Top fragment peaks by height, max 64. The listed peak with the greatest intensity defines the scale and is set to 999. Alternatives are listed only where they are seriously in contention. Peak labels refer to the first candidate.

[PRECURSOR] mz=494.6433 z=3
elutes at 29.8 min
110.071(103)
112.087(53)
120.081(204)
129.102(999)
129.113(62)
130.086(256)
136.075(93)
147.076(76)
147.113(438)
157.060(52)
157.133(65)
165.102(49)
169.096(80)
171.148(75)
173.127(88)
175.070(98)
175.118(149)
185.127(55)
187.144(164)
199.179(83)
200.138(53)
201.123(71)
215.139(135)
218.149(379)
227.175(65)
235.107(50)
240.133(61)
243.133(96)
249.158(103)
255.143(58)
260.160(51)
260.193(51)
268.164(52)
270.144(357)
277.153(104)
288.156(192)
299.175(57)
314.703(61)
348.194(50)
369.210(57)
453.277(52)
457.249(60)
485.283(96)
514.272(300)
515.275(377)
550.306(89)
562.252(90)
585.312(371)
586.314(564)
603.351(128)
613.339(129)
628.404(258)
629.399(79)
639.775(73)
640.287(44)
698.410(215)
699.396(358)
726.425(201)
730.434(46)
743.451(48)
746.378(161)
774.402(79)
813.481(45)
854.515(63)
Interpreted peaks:
- 147.113: y1+ +K
- 260.193: y2+ +I
- 628.404: y6+
- 314.703: y6++
- 201.123: b2+ +SL
- 485.283: b4+ +RQ
- 613.339: b5+ +Q
- 726.425: b6+ +I
- 854.515: b7+ +K
- 129.102: y1-H2O+
- 130.086: y1-NH3+
- 603.351: b11-NH3++
- 173.127: a2+
- 112.087: immonium R-NH3
- 129.113: immonium R
Possible sequences:
- SLRQQIKPAVTIK | 0.99
Modified residues: none
Monoisotopic mass: 1480.9089 Da
Mass error: -0.6 ppm
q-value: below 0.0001
Source protein: COMM domain-containing protein 2 (COMMD2, Q86X83)
Residues whose order the peaks leave open: S1-L2, R3-Q4, P8-T11

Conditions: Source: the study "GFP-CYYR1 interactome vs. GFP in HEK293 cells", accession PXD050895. Derived from Homo sapiens. The study asks which proteins interact with the previously uncharacterised protein CYYR1. HEK293 cells were transfected with GFP-CYYR1 or GFP alone, and lysates were purified on GFP-Trap resin and compared by label-free quantitative proteomics, with five biological replicates per condition. Conditions of this sample: strain: HEK293; material: cell lysate; extract: GFP-Trap affinity pull-down. Proteolytic enzyme: trypsin. Fragmentation: HCD; instrument: Q Exactive HF-X.